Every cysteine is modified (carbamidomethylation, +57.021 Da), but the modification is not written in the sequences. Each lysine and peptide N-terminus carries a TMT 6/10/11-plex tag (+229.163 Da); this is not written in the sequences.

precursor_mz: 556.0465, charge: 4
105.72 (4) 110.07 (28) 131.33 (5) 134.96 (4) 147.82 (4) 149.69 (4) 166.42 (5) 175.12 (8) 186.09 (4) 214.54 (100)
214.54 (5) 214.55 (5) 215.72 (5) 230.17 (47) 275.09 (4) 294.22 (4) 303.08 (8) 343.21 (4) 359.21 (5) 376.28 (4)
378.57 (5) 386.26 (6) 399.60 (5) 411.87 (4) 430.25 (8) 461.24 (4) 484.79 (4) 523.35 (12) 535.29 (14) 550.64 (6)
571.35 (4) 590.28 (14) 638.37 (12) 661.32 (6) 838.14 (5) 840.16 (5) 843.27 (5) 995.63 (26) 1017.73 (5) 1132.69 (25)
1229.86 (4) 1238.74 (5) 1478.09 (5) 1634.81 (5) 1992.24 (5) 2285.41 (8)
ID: EACANENAHKDFK
Confidence: firm
Monoisotopic mass: 2220.1566 Da | Error: +0.1 ppm | Matched intensity: 40% | Cleavages seen: 9 of 12 | Protein match: RNA-binding protein FXR1 (FXR1, P51114) | Location: 139-151 | Precursor neutral mass: 2220.157 Da | Residues the ladder does not order: N5-A8
What each peak is: [(376.28, "y1 +K"), (523.35, "y2 +F"), (638.37, "y3 +D"), (995.63, "y4 +K"), (1132.69, "y5 +H"), (359.21, "b1 +E"), (430.25, "b2 +A"), (590.28, "b3 +C"), (661.32, "b4 +A"), (110.07, "immonium H"), (230.17, "tag ion")]

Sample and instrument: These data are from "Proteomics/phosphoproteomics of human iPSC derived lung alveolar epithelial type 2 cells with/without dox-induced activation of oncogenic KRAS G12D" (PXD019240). Source species: Homo sapiens. Recorded for this sample: strain: iPSC line with NKX2-1 GFP and SFTPC tdTomato reporters; material: iPSC-derived alveolar epithelial type 2 cells; genotype: doxycycline-inducible KRAS G12D in AAVS1; extract: whole proteome; tmt mix: doxycycline vs vehicle. Protease for the digest: trypsin. The mass spectrometer used for acquisition was Q Exactive HF-X. The peak lists were processed by MaxQuant, which moves fragments of known charge to their 1+ m/z.